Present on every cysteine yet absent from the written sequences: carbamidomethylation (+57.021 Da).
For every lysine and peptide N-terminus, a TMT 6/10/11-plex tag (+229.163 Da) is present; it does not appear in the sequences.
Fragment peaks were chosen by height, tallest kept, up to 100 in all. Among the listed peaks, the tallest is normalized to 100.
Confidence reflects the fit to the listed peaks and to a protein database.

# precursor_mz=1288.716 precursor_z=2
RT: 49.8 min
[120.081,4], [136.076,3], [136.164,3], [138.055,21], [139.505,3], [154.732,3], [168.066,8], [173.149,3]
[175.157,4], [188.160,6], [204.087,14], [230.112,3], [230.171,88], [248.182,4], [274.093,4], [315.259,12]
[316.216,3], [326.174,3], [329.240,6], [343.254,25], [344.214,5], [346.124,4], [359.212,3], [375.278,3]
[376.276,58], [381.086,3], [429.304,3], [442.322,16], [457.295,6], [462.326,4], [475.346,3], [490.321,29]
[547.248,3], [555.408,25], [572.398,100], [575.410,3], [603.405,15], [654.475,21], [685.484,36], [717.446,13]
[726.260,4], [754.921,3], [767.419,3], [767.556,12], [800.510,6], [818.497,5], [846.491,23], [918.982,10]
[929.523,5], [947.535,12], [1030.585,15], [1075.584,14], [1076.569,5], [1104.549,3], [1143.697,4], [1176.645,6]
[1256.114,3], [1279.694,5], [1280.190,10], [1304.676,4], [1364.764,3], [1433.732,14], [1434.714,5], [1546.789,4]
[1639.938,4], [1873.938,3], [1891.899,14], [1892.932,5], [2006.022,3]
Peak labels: 376.276 = y1 +K | 475.346 = y2 +V | 572.398 = y3 +P | 685.484 = y4 +I | 800.510 = y5 +D | 1030.585 = y7 +TE | 1143.697 = y8 +I | 343.254 = b1 +L | 490.321 = b2 +F | 603.405 = b3 +L | 717.446 = b4 +N | 846.491 = b5 +E | 947.535 = b6 +T | 1075.584 = b7 +Q | 1176.645 = b8 +T | 1433.732 = b10 +QE | 929.523 = b6-18 | 1873.938 = b14-18 | 315.259 = a1 | 462.326 = a2 | 575.410 = a3 | 818.497 = a5 | 1279.694 = prec-18^2 | 1280.190 = prec-17^2 | 230.112 = int TQ | 346.124 = int TED | 120.081 = F immonium | 230.171 = whole tag
Proposed peptide: LFLNETQTQEITEDIPVK [99%]
Modified residues: only the fixed ones
Bonds covered: 15 of 17
Source protein: Isoleucine--tRNA ligase, cytoplasmic (IARS1, P41252)
Residues: 1227-1244
Taxon: Homo sapiens
Neutral mass: 2575.417 Da
Order not fixed by the main ion series: Q9-E10, T12-E13

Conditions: Organism of origin: Homo sapiens. Experimental condition: run type: fraction series; material: synovial tissue; mixed groups: rheumatoid arthritis pools and osteoarthritis pools; extract: high pH reversed-phase peptide fraction. The peptides result from digestion with trypsin. MS2 spectra: HCD, acquired on Q Exactive.